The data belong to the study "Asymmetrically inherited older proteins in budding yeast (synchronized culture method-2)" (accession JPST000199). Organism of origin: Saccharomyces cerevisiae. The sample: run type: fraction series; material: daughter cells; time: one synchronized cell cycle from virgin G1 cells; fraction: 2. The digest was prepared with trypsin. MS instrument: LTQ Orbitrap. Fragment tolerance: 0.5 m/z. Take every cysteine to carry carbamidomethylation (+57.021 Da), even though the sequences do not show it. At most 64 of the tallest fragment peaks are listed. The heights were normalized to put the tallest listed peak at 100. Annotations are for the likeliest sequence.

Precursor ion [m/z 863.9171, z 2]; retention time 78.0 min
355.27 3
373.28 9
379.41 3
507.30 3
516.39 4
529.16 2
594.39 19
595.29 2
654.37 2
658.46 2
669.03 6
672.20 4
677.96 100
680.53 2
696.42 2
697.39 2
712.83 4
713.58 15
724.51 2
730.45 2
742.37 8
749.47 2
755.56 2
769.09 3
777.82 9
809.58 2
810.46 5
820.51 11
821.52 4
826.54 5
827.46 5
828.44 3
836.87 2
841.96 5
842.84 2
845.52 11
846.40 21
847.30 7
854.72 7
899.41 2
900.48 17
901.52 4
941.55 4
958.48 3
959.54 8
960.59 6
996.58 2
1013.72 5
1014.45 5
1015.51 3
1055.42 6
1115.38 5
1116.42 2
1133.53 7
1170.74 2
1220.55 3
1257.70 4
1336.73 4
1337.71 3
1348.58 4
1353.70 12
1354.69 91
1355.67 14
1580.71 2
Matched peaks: 677.96 y12(2+), 1354.69 y12, 713.58 y6, 1355.67 y12 13C, 373.28 b4, 777.82 y14(2+), 742.37 y13(2+), 1014.45 b10, 826.54 y7, 1257.70 y11, 1336.73 y12-H2O, 672.20 b7, 941.55 y8, 355.27 b4-H2O, 1015.51 b10 13C, 1170.74 y10, 996.58 b10-H2O, 809.58 y7-NH3, 654.37 b7-H2O, 696.42 y6-NH3
Best match: ATAEPSDNDILSQMTK(+6) - 99%
Mods: a heavy SILAC label on K16 | Chemical formula: C64[13C]6H117N19O29S | Mass error: +0.6 ppm | Intensity explained: 55% | Cleavages seen: 9 of 15 | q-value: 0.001 | From protein: Apurinic-apyrimidinic endonuclease 1 (APN1, P22936) | Species: Saccharomyces cerevisiae